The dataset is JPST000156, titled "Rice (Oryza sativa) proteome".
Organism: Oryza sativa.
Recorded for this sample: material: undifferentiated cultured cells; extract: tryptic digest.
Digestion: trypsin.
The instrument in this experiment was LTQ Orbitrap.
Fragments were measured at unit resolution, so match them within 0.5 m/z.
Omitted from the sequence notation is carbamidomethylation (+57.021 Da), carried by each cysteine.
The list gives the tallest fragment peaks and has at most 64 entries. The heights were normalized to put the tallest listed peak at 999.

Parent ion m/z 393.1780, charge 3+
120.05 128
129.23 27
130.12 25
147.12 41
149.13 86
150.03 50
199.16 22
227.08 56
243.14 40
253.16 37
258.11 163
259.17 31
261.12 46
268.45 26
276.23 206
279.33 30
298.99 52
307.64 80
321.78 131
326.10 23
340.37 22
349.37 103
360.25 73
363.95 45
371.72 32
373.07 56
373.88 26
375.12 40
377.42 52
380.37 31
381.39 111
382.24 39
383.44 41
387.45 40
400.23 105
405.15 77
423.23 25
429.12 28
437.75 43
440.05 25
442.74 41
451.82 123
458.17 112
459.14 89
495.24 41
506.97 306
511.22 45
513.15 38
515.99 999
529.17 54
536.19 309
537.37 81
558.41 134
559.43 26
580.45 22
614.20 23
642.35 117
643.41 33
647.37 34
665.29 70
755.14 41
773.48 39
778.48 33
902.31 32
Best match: FDHIEMEEK
Match confidence: 99%
Mods: none | Formula: C51H76N12O18S | Calculated mass: 1176.5121 Da | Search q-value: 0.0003 | Protein match: Heat shock protein (Os01g0180800, A0A8J8XXV6) | Location: 720-728 | Taxon: Oryza sativa | Neutral mass: 1176.512 Da
What each peak is:
ion	m/z
Imm-F	120.05
y1	147.12
y2-H2O	258.11
y2	276.23
b5^2	321.78
b3	400.23
y3	405.15
b7^2	451.82
y7^2	458.17
b4-H2O	495.24
y8^2	515.99
y4	536.19
y4 iso1	537.37
b5	642.35
b5 iso1	643.41
y5	665.29
b6	773.48
y6	778.48
b7	902.31